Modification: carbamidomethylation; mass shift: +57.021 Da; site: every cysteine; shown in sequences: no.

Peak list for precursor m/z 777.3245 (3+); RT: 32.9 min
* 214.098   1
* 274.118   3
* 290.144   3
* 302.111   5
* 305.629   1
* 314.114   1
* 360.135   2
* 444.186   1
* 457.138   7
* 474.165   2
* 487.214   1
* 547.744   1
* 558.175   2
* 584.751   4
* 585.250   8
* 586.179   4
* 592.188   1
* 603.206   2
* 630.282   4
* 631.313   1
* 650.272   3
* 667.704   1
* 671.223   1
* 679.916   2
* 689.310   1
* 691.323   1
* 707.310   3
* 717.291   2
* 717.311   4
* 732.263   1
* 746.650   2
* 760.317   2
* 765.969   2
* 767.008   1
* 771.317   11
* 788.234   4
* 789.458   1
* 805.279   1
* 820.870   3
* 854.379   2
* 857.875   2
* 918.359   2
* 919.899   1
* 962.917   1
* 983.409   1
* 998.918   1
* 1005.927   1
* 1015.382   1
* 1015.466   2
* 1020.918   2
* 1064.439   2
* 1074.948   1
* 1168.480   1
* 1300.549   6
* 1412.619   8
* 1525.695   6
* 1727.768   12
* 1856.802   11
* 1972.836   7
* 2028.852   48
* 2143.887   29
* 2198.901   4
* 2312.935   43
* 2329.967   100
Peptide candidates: {"WDGDESDILMGQEHSPQDDR": "firm"}
Mods: none | Error: -1.6 ppm | Explained intensity: 68% | Bonds covered: 14 of 19 | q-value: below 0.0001 | Protein: Glycosyltransferase family 99 protein WbsX (CCNA_00669, A0A0H3C4C1) | Organism: Caulobacter vibrioides | Precursor neutral mass: 2328.952 Da | Order not shown by the fragments: G3-D4, G11-Q12, P16-D18, D19-R20
Interpreted peaks: 290.144 y2, 630.282 y5, 717.311 y6, 854.379 y7, 983.409 y8, 1168.480 y10, 584.751 y10(2+), 650.272 y11(2+), 1412.619 y12, 1525.695 y13, 820.870 y14(2+), 1727.768 y15, 1856.802 y16, 2028.852 y18, 2143.887 y19, 302.111 b2, 474.165 b4, 603.206 b5, 805.279 b7, 918.359 b8, 1020.918 b18(2+), 919.899 y16-H2O(2+), 1005.927 y18-H2O(2+), 274.118 a2, 771.317 prec-H2O(3+), 2329.967 prec

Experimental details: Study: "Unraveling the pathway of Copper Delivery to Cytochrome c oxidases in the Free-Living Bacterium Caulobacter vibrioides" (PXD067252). Sampled organism(s): Caulobacter vibrioides NA1000. Conditions of this sample: strain: NA1000; material: whole cells. enzyme=trypsin. The peptides were measured on timsTOF Pro.